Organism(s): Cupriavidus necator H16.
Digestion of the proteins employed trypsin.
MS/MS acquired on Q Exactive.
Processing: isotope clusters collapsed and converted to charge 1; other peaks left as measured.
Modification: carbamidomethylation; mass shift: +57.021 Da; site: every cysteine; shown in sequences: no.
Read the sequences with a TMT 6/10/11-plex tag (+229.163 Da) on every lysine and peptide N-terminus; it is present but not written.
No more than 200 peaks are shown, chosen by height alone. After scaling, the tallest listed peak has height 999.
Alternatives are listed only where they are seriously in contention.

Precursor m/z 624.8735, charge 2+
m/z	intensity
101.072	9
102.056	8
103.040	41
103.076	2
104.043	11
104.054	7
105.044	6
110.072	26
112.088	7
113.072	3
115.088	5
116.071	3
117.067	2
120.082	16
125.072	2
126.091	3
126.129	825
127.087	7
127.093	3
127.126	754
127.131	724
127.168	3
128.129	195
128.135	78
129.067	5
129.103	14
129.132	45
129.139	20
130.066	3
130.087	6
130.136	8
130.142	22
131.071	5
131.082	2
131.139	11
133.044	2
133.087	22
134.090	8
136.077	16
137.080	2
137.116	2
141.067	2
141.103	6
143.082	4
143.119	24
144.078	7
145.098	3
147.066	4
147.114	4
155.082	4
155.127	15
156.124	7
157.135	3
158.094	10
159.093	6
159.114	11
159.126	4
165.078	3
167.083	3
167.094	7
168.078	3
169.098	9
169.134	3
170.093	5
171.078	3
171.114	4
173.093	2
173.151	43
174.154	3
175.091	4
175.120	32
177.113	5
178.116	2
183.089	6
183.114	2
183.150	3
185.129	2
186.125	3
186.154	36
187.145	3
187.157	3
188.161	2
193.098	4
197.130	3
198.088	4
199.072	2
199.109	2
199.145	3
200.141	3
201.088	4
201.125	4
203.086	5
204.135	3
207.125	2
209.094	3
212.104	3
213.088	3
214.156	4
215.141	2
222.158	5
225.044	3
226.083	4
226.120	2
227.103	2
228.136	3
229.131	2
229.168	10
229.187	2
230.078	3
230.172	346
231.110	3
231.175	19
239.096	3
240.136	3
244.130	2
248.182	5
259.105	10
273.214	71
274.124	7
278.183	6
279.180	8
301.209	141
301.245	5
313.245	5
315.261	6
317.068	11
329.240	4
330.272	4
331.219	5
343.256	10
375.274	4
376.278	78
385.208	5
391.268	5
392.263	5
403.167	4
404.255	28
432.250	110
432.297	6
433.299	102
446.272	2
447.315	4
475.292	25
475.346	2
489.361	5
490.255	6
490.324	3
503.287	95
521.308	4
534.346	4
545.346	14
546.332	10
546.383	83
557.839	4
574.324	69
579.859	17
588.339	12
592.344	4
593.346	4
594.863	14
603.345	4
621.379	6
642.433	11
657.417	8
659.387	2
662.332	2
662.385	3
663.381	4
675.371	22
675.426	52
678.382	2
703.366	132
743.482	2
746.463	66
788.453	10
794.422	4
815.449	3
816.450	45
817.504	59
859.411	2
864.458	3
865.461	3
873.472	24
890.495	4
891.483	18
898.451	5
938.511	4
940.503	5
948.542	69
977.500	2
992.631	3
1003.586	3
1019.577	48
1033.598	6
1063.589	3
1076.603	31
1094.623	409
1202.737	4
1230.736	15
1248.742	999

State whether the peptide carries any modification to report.
Nope.

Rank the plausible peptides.
AMAAELGK
How sure: 0.99

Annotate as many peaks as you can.
376.278 y1+, 433.299 y2+, 546.383 y3+, 675.426 y4+, 746.463 y5+, 817.504 y6+, 948.542 y7+, 301.209 b1+, 432.250 b2+, 503.287 b3+, 574.324 b4+, 703.366 b5+, 816.450 b6+, 873.472 b7+, 657.417 y4-H2O+, 273.214 a1+, 404.255 a2+, 475.292 a3+, 546.332 a4+, 675.371 a5+, 788.453 a6+, 1248.742 precursor+, 274.124 MAA internal, 385.208 AAEL internal, 403.167 MAAE internal, 102.056 immonium E, 104.054 immonium M, 230.172 whole tag, 126.129 reporter ion, 127.126 reporter ion, 127.131 reporter ion, 128.129 reporter ion, 128.135 reporter ion, 129.132 reporter ion, 129.139 reporter ion, 130.136 reporter ion, 130.142 reporter ion, 131.139 reporter ion, 231.175 whole tag isotope

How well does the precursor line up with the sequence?
The theoretical m/z is 624.8729, which gives an error of +0.9 ppm.

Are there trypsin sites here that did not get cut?
There are none.

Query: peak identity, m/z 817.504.
m/z 817.504 represents y6+, namely the last 6 residues (AAELGK), charge 1+.